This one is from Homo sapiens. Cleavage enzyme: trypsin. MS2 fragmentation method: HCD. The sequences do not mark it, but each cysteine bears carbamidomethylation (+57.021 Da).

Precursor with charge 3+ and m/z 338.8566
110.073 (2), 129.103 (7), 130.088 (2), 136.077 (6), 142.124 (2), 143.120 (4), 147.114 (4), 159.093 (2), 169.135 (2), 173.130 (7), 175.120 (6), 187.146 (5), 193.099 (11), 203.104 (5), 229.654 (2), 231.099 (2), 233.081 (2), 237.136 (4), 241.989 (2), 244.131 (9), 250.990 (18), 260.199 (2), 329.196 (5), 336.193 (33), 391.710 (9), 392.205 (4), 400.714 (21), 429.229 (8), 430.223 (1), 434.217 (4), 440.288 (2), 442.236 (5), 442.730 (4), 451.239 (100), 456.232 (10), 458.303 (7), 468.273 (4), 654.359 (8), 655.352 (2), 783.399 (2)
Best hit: LTEWRGPR, 99%
Calculated monoisotopic mass: 1013.5407 Da
Precursor error: +7.2 ppm
Matched intensity: 64%
Cleavages seen: 5 of 7
Source protein: 5'-nucleotidase domain-containing protein 2 (NT5DC2, Q9H857)
Neutral mass: 1013.548 Da
Residues whose order the peaks leave open: W4-R5, G6-P7
Identified fragments:
110.073 2 unassigned
129.103 7 unassigned
130.088 2 unassigned
136.077 6 unassigned
142.124 2 unassigned
143.120 4 unassigned
147.114 4 unassigned
159.093 2 Imm-W
169.135 2 unassigned
173.130 7 unassigned
175.120 6 y1
187.146 5 a2
193.099 11 unassigned
203.104 5 int. TE-CO
229.654 2 unassigned
231.099 2 int. TE
233.081 2 unassigned
237.136 4 unassigned
241.989 2 unassigned
244.131 9 unassigned
250.990 18 unassigned
260.199 2 unassigned
329.196 5 y3
336.193 33 y5++
391.710 9 y6-H2O++
392.205 4 y6-NH3++
400.714 21 y6++
429.229 8 unassigned
430.223 1 unassigned
434.217 4 unassigned
440.288 2 unassigned
442.236 5 y7-H2O++
442.730 4 y7-NH3++
451.239 100 y7++
456.232 10 unassigned
458.303 7 unassigned
468.273 4 y4-NH3
654.359 8 y5-NH3
655.352 2 unassigned
783.399 2 y6-NH3